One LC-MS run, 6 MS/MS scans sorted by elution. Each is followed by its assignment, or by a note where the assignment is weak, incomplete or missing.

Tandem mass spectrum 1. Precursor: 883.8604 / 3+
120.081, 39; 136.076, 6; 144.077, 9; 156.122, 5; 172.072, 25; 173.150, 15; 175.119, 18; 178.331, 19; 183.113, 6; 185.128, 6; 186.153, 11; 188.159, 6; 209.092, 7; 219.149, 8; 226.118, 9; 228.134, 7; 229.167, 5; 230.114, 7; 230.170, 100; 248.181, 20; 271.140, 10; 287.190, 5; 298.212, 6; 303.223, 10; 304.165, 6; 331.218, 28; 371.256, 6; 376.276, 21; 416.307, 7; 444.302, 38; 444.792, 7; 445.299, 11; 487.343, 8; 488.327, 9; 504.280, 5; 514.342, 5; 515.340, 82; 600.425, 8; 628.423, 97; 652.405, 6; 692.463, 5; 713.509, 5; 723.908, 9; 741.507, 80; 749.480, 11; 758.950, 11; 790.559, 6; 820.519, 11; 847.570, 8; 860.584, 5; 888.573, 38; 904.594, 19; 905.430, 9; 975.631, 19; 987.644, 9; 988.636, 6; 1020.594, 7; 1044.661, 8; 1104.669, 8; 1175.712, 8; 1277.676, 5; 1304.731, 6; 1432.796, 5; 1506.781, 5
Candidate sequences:
#1 (+229.16)-TLALLFVGATGAEAEAGGGK(+229.16)K(+229.16) at M+1 (99%)
PTMs: a TMT 6/10/11-plex tag on the N-terminus, a TMT 6/10/11-plex tag on K20 and a TMT 6/10/11-plex tag on K21
Molecular formula: C111[13C]12H205N26[15N]3O34
Bond coverage: 15 of 20
Protein match: Myosin-1 (MYH1, P12882)
Taxon: Homo sapiens
Observed mass: 2648.559 Da (M+1 peak)
Annotated peaks:
120.081, 39 [immonium F]; 136.076, 6 [unassigned]; 144.077, 9 [unassigned]; 156.122, 5 [unassigned]; 172.072, 25 [int(GGG)]; 173.150, 15 [unassigned]; 175.119, 18 [unassigned]; 178.331, 19 [unassigned]; 183.113, 6 [unassigned]; 185.128, 6 [int(LA)]; 186.153, 11 [unassigned]; 188.159, 6 [unassigned]; 209.092, 7 [unassigned]; 219.149, 8 [unassigned]; 226.118, 9 [unassigned]; 228.134, 7 [int(VGA)]; 229.167, 5 [unassigned]; 230.114, 7 [int(GAT)]; 230.170, 100 [cleaved tag]; 248.181, 20 [unassigned]; 271.140, 10 [unassigned]; 287.190, 5 [unassigned]; 298.212, 6 [int(LAL)]; 303.223, 10 [a1]; 304.165, 6 [int(FVG)]; 331.218, 28 [b1]; 371.256, 6 [unassigned]; 376.276, 21 [y1]; 416.307, 7 [a2]; 444.302, 38 [b2]; 444.792, 7 [unassigned]; 445.299, 11 [unassigned]; 487.343, 8 [a3]; 488.327, 9 [y6++]; 504.280, 5 [unassigned]; 514.342, 5 [unassigned]; 515.340, 82 [b3]; 600.425, 8 [a4]; 628.423, 97 [b4]; 652.405, 6 [unassigned]; 692.463, 5 [unassigned]; 713.509, 5 [a5]; 723.908, 9 [unassigned]; 741.507, 80 [b5]; 749.480, 11 [unassigned]; 758.950, 11 [unassigned]; 790.559, 6 [y3]; 820.519, 11 [unassigned]; 847.570, 8 [y4]; 860.584, 5 [a6]; 888.573, 38 [b6]; 904.594, 19 [y5]; 905.430, 9 [unassigned]; 975.631, 19 [y6]; 987.644, 9 [b7]; 988.636, 6 [unassigned]; 1020.594, 7 [unassigned]; 1044.661, 8 [b8]; 1104.669, 8 [y7]; 1175.712, 8 [y8]; 1277.676, 5 [unassigned]; 1304.731, 6 [unassigned]; 1432.796, 5 [unassigned]; 1506.781, 5 [unassigned]

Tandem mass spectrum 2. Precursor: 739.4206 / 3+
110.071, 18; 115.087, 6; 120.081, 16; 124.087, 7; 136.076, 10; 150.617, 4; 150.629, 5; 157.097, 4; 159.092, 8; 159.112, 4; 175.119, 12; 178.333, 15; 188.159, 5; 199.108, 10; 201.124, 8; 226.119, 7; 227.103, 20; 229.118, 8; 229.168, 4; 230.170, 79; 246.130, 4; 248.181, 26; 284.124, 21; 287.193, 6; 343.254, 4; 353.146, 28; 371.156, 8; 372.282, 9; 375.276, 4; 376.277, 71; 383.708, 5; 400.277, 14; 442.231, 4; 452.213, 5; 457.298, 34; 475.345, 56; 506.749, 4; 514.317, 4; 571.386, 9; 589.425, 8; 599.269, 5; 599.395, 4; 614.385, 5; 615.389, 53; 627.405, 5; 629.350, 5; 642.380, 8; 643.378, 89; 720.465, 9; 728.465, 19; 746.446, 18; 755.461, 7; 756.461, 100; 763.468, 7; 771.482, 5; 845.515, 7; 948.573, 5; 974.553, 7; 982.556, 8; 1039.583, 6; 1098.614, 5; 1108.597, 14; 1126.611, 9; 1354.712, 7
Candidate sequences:
#1 (+229.16)-GIGWLPEGSVEVMRVK(+229.16) at M+1 (90%)
PTMs: a TMT 6/10/11-plex tag on the N-terminus and a TMT 6/10/11-plex tag on K16
Molecular formula: C95[13C]8H169N23[15N]2O26S
Bond coverage: 11 of 15
Protein match: Nebulin (NEB, P20929)
Taxon: Homo sapiens
Observed mass: 2215.240 Da (M+1 peak)
Annotated peaks:
110.071, 18 [unassigned]; 115.087, 6 [unassigned]; 120.081, 16 [unassigned]; 124.087, 7 [unassigned]; 136.076, 10 [unassigned]; 150.617, 4 [unassigned]; 150.629, 5 [unassigned]; 157.097, 4 [unassigned]; 159.092, 8 [immonium W]; 159.112, 4 [unassigned]; 175.119, 12 [unassigned]; 178.333, 15 [unassigned]; 188.159, 5 [unassigned]; 199.108, 10 [int(PE-CO)]; 201.124, 8 [int(VE-CO)]; 226.119, 7 [unassigned]; 227.103, 20 [int(PE)]; 229.118, 8 [int(VE)]; 229.168, 4 [unassigned]; 230.170, 79 [cleaved tag]; 246.130, 4 [unassigned]; 248.181, 26 [unassigned]; 284.124, 21 [int(PEG)]; 287.193, 6 [b1]; 343.254, 4 [unassigned]; 353.146, 28 [unassigned]; 371.156, 8 [int(PEGS)]; 372.282, 9 [a2]; 375.276, 4 [unassigned]; 376.277, 71 [y1]; 383.708, 5 [unassigned]; 400.277, 14 [b2]; 442.231, 4 [unassigned]; 452.213, 5 [unassigned]; 457.298, 34 [b3]; 475.345, 56 [y2]; 506.749, 4 [unassigned]; 514.317, 4 [unassigned]; 571.386, 9 [unassigned]; 589.425, 8 [unassigned]; 599.269, 5 [int(PEGSVE)]; 599.395, 4 [unassigned]; 614.385, 5 [unassigned]; 615.389, 53 [unassigned]; 627.405, 5 [unassigned]; 629.350, 5 [unassigned]; 642.380, 8 [unassigned]; 643.378, 89 [b4]; 720.465, 9 [unassigned]; 728.465, 19 [a5]; 746.446, 18 [unassigned]; 755.461, 7 [unassigned]; 756.461, 100 [b5]; 763.468, 7 [unassigned]; 771.482, 5 [unassigned]; 845.515, 7 [unassigned]; 948.573, 5 [unassigned]; 974.553, 7 [unassigned]; 982.556, 8 [b7]; 1039.583, 6 [b8]; 1098.614, 5 [a9]; 1108.597, 14 [b9-H2O]; 1126.611, 9 [b9]; 1354.712, 7 [b11]

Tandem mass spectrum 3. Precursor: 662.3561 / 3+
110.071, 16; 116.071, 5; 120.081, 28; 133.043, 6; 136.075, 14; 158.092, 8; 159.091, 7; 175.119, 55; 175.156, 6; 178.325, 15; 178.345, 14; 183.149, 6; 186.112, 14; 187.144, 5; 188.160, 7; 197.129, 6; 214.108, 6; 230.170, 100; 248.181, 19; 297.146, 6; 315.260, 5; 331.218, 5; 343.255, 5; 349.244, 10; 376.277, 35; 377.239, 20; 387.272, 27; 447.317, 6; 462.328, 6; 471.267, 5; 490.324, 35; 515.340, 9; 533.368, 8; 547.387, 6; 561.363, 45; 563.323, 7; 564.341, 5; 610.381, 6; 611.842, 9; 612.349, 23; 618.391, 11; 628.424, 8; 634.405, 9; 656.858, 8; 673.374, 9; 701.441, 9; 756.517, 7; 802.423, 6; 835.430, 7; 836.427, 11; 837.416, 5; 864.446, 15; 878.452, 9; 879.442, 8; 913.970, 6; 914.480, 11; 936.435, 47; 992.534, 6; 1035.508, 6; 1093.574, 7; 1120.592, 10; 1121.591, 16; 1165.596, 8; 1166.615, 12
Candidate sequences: no reliable match
Observed mass: 1984.046 Da

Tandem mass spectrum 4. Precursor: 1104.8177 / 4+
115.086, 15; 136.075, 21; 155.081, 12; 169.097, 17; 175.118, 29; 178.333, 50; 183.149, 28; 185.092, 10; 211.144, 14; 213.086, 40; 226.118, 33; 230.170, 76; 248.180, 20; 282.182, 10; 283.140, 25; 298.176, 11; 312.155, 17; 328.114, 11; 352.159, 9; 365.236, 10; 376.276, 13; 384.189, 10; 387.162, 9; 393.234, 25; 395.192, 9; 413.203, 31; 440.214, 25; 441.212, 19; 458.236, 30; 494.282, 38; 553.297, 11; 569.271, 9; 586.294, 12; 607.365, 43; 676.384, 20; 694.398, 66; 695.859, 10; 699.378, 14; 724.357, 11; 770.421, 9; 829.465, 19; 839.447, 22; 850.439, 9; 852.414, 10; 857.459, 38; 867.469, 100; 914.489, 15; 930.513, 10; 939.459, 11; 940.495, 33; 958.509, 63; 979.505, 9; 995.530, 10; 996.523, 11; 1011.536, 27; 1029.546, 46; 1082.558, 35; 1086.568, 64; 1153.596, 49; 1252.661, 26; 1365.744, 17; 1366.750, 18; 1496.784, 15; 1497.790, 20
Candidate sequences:
#1 (+229.16)-YTLSYTAGPQGSPLSDPDVQITGNNIMLVASQPALQGPER at M+1 (90%)
PTMs: a TMT 6/10/11-plex tag on the N-terminus
Molecular formula: C190[13C]4H309N50[15N]O64S
Bond coverage: 20 of 39
Protein match: Basement membrane-specific heparan sulfate proteoglycan core protein (HSPG2, P98160)
Taxon: Homo sapiens
Observed mass: 4415.242 Da (M+1 peak)
Annotated peaks:
115.086, 15 [unassigned]; 136.075, 21 [immonium Y]; 155.081, 12 [int(GP)]; 169.097, 17 [int(PA)]; 175.118, 29 [y1]; 178.333, 50 [unassigned]; 183.149, 28 [int(PL-CO)]; 185.092, 10 [int(SP)]; 211.144, 14 [int(PL)]; 213.086, 40 [int(DP)]; 226.118, 33 [int(PQ)]; 230.170, 76 [cleaved tag]; 248.180, 20 [unassigned]; 282.182, 10 [int(PAL)]; 283.140, 25 [int(GPQ)]; 298.176, 11 [int(SPL)]; 312.155, 17 [int(PDV)]; 328.114, 11 [int(DPD)]; 352.159, 9 [unassigned]; 365.236, 10 [a1]; 376.276, 13 [unassigned]; 384.189, 10 [y3-NH3]; 387.162, 9 [int(TGNN)]; 393.234, 25 [b1]; 395.192, 9 [unassigned]; 413.203, 31 [int(PLSD)]; 440.214, 25 [int(PDVQ)]; 441.212, 19 [y4-NH3]; 458.236, 30 [y4]; 494.282, 38 [b2]; 553.297, 11 [int(PDVQI)]; 569.271, 9 [y5-NH3]; 586.294, 12 [y5]; 607.365, 43 [b3]; 676.384, 20 [b4-H2O]; 694.398, 66 [b4]; 695.859, 10 [unassigned]; 699.378, 14 [y6]; 724.357, 11 [unassigned]; 770.421, 9 [y7]; 829.465, 19 [a5]; 839.447, 22 [b5-H2O]; 850.439, 9 [y8-NH3]; 852.414, 10 [unassigned]; 857.459, 38 [b5]; 867.469, 100 [y8]; 914.489, 15 [unassigned]; 930.513, 10 [a6]; 939.459, 11 [unassigned]; 940.495, 33 [b6-H2O]; 958.509, 63 [b6]; 979.505, 9 [unassigned]; 995.530, 10 [y9]; 996.523, 11 [unassigned]; 1011.536, 27 [b7-H2O]; 1029.546, 46 [b7]; 1082.558, 35 [y10]; 1086.568, 64 [b8]; 1153.596, 49 [y11]; 1252.661, 26 [y12]; 1365.744, 17 [y13]; 1366.750, 18 [y13 isotope]; 1496.784, 15 [y14]; 1497.790, 20 [y14 isotope]

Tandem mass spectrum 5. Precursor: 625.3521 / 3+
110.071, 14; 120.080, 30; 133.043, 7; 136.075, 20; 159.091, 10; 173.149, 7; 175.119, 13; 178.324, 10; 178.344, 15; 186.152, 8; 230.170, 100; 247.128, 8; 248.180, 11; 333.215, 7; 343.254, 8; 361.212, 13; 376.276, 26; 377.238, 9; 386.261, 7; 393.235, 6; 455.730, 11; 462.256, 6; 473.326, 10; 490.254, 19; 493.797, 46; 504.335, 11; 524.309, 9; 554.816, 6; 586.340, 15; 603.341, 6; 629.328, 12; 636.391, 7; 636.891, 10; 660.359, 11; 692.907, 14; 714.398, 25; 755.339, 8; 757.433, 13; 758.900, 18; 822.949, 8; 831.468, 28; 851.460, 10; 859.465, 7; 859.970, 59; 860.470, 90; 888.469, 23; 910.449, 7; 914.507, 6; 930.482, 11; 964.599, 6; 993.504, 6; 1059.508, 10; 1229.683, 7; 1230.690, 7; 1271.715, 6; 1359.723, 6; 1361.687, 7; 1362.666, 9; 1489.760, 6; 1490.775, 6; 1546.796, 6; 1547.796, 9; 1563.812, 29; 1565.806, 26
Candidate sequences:
#1 (+229.16)-MELGIDLLAYGAK(+229.16) with a sodium ion in place of a proton (+21.982 Da) (unlocalised) (90%)
Protein match: Myozenin-1 (MYOZ1, Q9NP98)
Taxon: Homo sapiens
Observed mass: 1873.034 Da
Annotated peaks:
110.071, 14 [unassigned]; 120.080, 30 [unassigned]; 133.043, 7 [unassigned]; 136.075, 20 [immonium Y]; 159.091, 10 [unassigned]; 173.149, 7 [unassigned]; 175.119, 13 [unassigned]; 178.324, 10 [unassigned]; 178.344, 15 [unassigned]; 186.152, 8 [unassigned]; 230.170, 100 [cleaved tag]; 247.128, 8 [unassigned]; 248.180, 11 [unassigned]; 333.215, 7 [a1]; 343.254, 8 [unassigned]; 361.212, 13 [b1]; 376.276, 26 [y1]; 377.238, 9 [unassigned]; 386.261, 7 [unassigned]; 393.235, 6 [unassigned]; 455.730, 11 [unassigned]; 462.256, 6 [a2]; 473.326, 10 [unassigned]; 490.254, 19 [b2]; 493.797, 46 [unassigned]; 504.335, 11 [y3]; 524.309, 9 [unassigned]; 554.816, 6 [unassigned]; 586.340, 15 [unassigned]; 603.341, 6 [b3]; 629.328, 12 [unassigned]; 636.391, 7 [unassigned]; 636.891, 10 [unassigned]; 660.359, 11 [b4]; 692.907, 14 [y11++]; 714.398, 25 [unassigned]; 755.339, 8 [unassigned]; 757.433, 13 [y12++]; 758.900, 18 [unassigned]; 822.949, 8 [unassigned]; 831.468, 28 [unassigned]; 851.460, 10 [unassigned]; 859.465, 7 [unassigned]; 859.970, 59 [unassigned]; 860.470, 90 [unassigned]; 888.469, 23 [unassigned]; 910.449, 7 [b6]; 914.507, 6 [unassigned]; 930.482, 11 [unassigned]; 964.599, 6 [y7]; 993.504, 6 [unassigned]; 1059.508, 10 [unassigned]; 1229.683, 7 [unassigned]; 1230.690, 7 [unassigned]; 1271.715, 6 [y10]; 1359.723, 6 [unassigned]; 1361.687, 7 [unassigned]; 1362.666, 9 [unassigned]; 1489.760, 6 [unassigned]; 1490.775, 6 [unassigned]; 1546.796, 6 [unassigned]; 1547.796, 9 [unassigned]; 1563.812, 29 [unassigned]; 1565.806, 26 [unassigned]

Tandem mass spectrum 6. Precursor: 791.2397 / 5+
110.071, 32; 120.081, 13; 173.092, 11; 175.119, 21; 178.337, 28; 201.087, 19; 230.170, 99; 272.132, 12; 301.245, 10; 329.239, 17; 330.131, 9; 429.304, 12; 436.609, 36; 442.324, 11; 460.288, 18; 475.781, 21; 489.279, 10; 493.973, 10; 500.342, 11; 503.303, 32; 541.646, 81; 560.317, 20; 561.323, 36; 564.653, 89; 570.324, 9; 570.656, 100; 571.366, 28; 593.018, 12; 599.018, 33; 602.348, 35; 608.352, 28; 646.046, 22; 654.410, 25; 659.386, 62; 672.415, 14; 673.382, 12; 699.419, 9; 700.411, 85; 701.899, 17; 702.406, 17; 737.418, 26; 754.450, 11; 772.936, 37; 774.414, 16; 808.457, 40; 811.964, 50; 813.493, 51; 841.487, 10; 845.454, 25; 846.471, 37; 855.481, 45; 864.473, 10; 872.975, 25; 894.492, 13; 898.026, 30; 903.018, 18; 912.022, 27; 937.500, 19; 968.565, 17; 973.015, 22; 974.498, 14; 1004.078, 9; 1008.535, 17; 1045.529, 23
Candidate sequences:
#1 (+229.16)-VLEELHK(+229.16)AEDSLLAAEEAAAK(+229.16)AEADVASLNR at M+1 (99%)
PTMs: a TMT 6/10/11-plex tag on the N-terminus, a TMT 6/10/11-plex tag on K7 and a TMT 6/10/11-plex tag on K21
Molecular formula: C163[13C]12H291N42[15N]3O57
Bond coverage: 28 of 30
Protein match: Isoform 6 of Tropomyosin alpha-1 chain (TPM1, P09493-6)
Taxon: Homo sapiens
Observed mass: 3951.162 Da (M+1 peak)
Annotated peaks:
110.071, 32 [immonium H]; 120.081, 13 [unassigned]; 173.092, 11 [int(AE-CO)]; 175.119, 21 [y1]; 178.337, 28 [unassigned]; 201.087, 19 [int(AE)]; 230.170, 99 [cleaved tag]; 272.132, 12 [unassigned]; 301.245, 10 [a1]; 329.239, 17 [b1]; 330.131, 9 [int(AEE)]; 429.304, 12 [int(K(+229.16)A)]; 436.609, 36 [b7+++]; 442.324, 11 [b2]; 460.288, 18 [b8+++]; 475.781, 21 [b6++]; 489.279, 10 [y4]; 493.973, 10 [unassigned]; 500.342, 11 [int(AAK(+229.16))]; 503.303, 32 [b9+++]; 541.646, 81 [b10+++]; 560.317, 20 [y5]; 561.323, 36 [y5 isotope]; 564.653, 89 [unassigned]; 570.324, 9 [unassigned]; 570.656, 100 [b11+++]; 571.366, 28 [b3]; 593.018, 12 [unassigned]; 599.018, 33 [unassigned]; 602.348, 35 [unassigned]; 608.352, 28 [b12+++]; 646.046, 22 [b13+++]; 654.410, 25 [b7++]; 659.386, 62 [y6]; 672.415, 14 [a4]; 673.382, 12 [unassigned]; 699.419, 9 [unassigned]; 700.411, 85 [b4]; 701.899, 17 [y11++]; 702.406, 17 [y11++ isotope]; 737.418, 26 [y12++]; 754.450, 11 [b9++]; 772.936, 37 [y13++]; 774.414, 16 [y7]; 808.457, 40 [y14++]; 811.964, 50 [b10++]; 813.493, 51 [b5]; 841.487, 10 [unassigned]; 845.454, 25 [y8]; 846.471, 37 [b11-H2O++]; 855.481, 45 [b11++]; 864.473, 10 [unassigned]; 872.975, 25 [y15++]; 894.492, 13 [unassigned]; 898.026, 30 [unassigned]; 903.018, 18 [b12-H2O++]; 912.022, 27 [b12++]; 937.500, 19 [y16++]; 968.565, 17 [b13++]; 973.015, 22 [y17++]; 974.498, 14 [y9]; 1004.078, 9 [b14++]; 1008.535, 17 [y18++]; 1045.529, 23 [y10]

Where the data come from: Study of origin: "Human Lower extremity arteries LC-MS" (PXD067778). The sample was prepared from Homo sapiens. Experimental condition: material: lower extremity artery. Proteolysis was carried out with trypsin. Instrument = TripleTOF 5600; fragmentation = HCD.